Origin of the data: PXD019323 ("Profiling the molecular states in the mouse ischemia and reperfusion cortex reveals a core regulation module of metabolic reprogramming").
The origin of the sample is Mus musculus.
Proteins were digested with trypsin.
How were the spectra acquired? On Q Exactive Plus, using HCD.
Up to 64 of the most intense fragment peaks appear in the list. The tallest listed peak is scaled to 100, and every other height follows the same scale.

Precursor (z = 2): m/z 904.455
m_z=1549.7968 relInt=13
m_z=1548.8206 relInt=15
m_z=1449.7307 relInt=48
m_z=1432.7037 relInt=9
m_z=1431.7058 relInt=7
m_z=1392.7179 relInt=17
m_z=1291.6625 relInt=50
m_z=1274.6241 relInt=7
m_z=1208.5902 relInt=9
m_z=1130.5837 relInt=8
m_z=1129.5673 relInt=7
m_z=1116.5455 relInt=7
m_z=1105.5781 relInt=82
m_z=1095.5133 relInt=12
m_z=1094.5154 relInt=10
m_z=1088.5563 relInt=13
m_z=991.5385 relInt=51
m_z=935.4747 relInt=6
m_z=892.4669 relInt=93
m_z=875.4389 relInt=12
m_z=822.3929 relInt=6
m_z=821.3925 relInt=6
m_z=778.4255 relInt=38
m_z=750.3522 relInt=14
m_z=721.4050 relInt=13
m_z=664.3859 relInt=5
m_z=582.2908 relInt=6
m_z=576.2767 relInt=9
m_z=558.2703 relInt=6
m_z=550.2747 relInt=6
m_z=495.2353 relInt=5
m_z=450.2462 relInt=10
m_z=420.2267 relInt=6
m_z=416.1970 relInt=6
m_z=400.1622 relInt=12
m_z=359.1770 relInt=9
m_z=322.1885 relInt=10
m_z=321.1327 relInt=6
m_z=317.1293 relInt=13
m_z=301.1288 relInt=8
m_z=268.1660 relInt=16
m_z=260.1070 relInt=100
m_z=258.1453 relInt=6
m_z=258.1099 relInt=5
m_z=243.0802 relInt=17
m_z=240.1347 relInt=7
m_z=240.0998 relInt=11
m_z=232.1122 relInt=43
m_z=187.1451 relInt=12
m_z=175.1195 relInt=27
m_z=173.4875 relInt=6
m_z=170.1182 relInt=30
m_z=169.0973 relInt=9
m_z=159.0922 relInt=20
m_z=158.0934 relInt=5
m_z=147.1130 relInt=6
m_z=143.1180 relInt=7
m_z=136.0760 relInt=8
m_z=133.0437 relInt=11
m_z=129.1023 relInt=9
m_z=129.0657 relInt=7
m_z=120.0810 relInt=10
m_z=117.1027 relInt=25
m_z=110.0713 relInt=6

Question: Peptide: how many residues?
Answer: It contains 15 residues.

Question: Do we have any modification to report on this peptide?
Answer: Yes. What should be reported: carbamidomethylation on C2 and hydroxyisobutyrylation on K12.

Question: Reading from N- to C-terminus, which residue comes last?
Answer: Residue: arginine (R).

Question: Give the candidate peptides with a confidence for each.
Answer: VC[Carbamidomethyl]VGTWNVNGGK[hydroxyisobutyryl]QFR [0.90]

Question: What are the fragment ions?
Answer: 120.0810 immonium F | 133.0437 immonium C(cam) | 158.0934 y1-NH3 | 159.0922 immonium W | 175.1195 y1 | 232.1122 a2 | 240.1347 VGT-H2O internal | 258.1453 VGT internal | 260.1070 b2 | 301.1288 WN internal | 317.1293 C[Carbamidomethyl]VG internal | 322.1885 y2 | 359.1770 b3 | 416.1970 b4 | 450.2462 y3 | 664.3859 y4 | 721.4050 y5 | 778.4255 y6 | 875.4389 y7-NH3 | 892.4669 y7 | 991.5385 y8 | 1088.5563 y9-NH3 | 1105.5781 y9 | 1274.6241 y10-NH3 | 1291.6625 y10 | 1392.7179 y11 | 1431.7058 y12-H2O | 1432.7037 y12-NH3 | 1449.7307 y12 | 1548.8206 y13

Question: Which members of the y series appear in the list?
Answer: y1, y2, y3, y4, y5, y6, y7, y8, y9, y10, y11, y12 and y13.

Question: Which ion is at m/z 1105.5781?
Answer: The peak at m/z 1105.5781 is assigned to y9, which represents the last 9 residues (NVNGGKQFR), charge 1+.

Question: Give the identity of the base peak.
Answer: m/z: 260.1070 | Ion: b2 | Description: the first 2 residues (VC), charge 1+